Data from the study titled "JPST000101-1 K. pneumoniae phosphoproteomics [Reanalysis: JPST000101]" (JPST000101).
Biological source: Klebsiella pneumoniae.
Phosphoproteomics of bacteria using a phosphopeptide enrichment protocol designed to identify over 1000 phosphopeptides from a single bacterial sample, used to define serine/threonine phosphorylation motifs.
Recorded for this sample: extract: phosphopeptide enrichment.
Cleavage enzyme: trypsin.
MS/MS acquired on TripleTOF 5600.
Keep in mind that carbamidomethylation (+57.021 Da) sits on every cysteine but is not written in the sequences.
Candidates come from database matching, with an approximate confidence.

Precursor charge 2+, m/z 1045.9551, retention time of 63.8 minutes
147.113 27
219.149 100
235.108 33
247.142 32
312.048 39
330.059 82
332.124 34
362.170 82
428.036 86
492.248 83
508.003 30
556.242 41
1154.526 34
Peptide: FVDFSYVDGNEYVFM(ox)DK (very likely)
Calculated mass: 2089.8979 Da
Precursor mass error: -1.1 ppm
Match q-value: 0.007
Protein match: Elongation factor P-like protein (KPN78578_25600, A6TBQ0)
Residues: 71-87
Organism: Klebsiella pneumoniae
Observed mass: 2089.896 Da
Matched peaks: a2 (219.149), y4-CH4SO (492.248), b3 (362.170), y4 (556.242), int. FS (235.108), b2 (247.142), y1 (147.113)